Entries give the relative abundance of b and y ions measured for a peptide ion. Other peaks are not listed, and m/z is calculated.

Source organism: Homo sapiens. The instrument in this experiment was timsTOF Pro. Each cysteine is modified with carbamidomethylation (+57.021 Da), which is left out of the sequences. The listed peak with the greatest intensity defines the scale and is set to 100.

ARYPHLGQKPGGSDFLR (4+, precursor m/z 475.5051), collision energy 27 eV
228.146 52 b2
313.164 50 b5²⁺
369.706 41 b6²⁺
391.209 64 b3
398.217 43 b7²⁺
424.717 32 y8²⁺
435.271 38 y3
462.246 50 b8²⁺
488.262 29 b4
488.764 30 y9²⁺
526.293 15 b9²⁺
550.298 17 y4
581.304 21 y11²⁺
625.320 100 b5
637.330 38 y5
694.352 16 y6
706.376 22 y13²⁺
732.871 44 b14²⁺
751.373 16 y7
795.426 13 b7
848.426 53 y8
914.484 32 y16²⁺
923.485 8 b8
976.521 6 y9
1104.580 46 y10

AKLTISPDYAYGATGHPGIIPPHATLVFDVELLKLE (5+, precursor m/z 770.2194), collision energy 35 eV
389.239 83 y3
414.271 52 b4
502.324 100 y4
527.355 63 b5
615.408 60 y5
659.387 60 y11²⁺
676.348 60 b13²⁺
711.440 39 b7
744.450 24 y6
826.467 50 b8
843.519 71 y7
872.439 65 b17²⁺
911.011 46 y16²⁺
967.554 49 y17²⁺
989.530 58 b9
1014.033 74 b20²⁺
1060.567 13 b10
1101.133 58 y20²⁺
1105.614 60 y9
1204.682 79 y10
1223.631 44 b11
1248.697 70 y23²⁺
1280.652 25 b12

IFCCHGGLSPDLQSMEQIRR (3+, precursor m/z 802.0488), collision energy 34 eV
286.685 43 y4²⁺
421.190 26 b3
460.243 38 y7²⁺
572.363 35 y4
580.814 39 y9²⁺
581.221 19 b4
701.405 7 y5
718.280 34 b5
730.370 7 y12²⁺
775.301 19 b6
815.422 35 y14²⁺
832.323 36 b7
843.933 29 y15²⁺
912.463 43 y16²⁺
916.892 100 b16²⁺
992.478 47 y17²⁺
1072.493 37 y18²⁺
1244.519 15 b11
1357.603 28 b12

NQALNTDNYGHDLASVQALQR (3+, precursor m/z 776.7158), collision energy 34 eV
243.109 30 b2
303.178 62 y2
314.146 43 b3
416.262 16 y3
427.230 69 b4
487.299 15 y4
541.273 6 b5
615.357 13 y5
619.336 35 y11²⁺
642.321 5 b6
647.847 23 y12²⁺
714.426 53 y6
729.378 11 y13²⁺
786.400 36 y14²⁺
801.458 13 y7
843.913 23 y15²⁺
872.495 60 y8
894.437 27 y16²⁺
951.459 31 y17²⁺
956.943 6 b18²⁺
985.579 7 y9
1008.001 100 y18²⁺
1013.485 37 b19²⁺
1043.519 35 y19²⁺
1077.514 15 b20²⁺
1100.606 15 y10
1237.665 31 y11
1294.686 20 y12
1571.792 6 y14